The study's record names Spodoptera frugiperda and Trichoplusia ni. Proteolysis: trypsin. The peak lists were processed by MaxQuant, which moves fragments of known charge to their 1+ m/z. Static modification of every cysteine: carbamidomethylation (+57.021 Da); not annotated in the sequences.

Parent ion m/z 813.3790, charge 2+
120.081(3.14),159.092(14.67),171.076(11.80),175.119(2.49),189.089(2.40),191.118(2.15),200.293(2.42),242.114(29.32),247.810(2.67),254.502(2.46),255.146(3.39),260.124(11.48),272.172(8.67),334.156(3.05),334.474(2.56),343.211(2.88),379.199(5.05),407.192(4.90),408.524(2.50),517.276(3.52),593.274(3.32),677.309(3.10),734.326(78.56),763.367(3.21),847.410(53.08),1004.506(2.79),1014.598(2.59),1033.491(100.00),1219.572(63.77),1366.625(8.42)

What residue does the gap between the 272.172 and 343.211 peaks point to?
Spacing 71.039 -> alanine (A), residue mass 71.037.

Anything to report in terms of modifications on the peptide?
No modification to report.

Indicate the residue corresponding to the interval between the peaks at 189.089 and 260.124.
They sit 71.035 apart, and that matches alanine (A) (residue mass 71.037).

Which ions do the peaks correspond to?
175.119 [y1 +R] | 272.172 [y2 +P] | 343.211 [y3 +A] | 517.276 [y5 +SS] | 677.309 [y6 +C] | 734.326 [y7 +G] | 847.410 [y8 +L] | 1033.491 [y9 +W] | 1219.572 [y10 +W] | 1366.625 [y11 +F] | 189.089 [b2 +ST] | 260.124 [b3 +A] | 407.192 [b4 +F] | 593.274 [b5 +W] | 255.146 [y2-NH3] | 171.076 [b2-H2O] | 242.114 [b3-H2O] | 379.199 [a4] | 334.156 [internal-FW] | 120.081 [imm F] | 159.092 [imm W]

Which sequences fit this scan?
STAFWWLGCSSAPR
Confidence: secure
Could also be: none found

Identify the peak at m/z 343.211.
It is y3 at m/z 343.211: the last 3 residues (APR), charge 1+.

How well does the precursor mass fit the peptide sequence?
Calculated m/z: 813.3801; error: -1.4 ppm.

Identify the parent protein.
Matrix metalloproteinase-14 isoform X1 (LOC113492652, A0A7E5VCN2, Trichoplusia ni), residues 502 to 515.

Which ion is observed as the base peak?
The annotation at m/z 1033.491 is y9, which stands for the last 9 residues (WLGCSSAPR), charge 1+.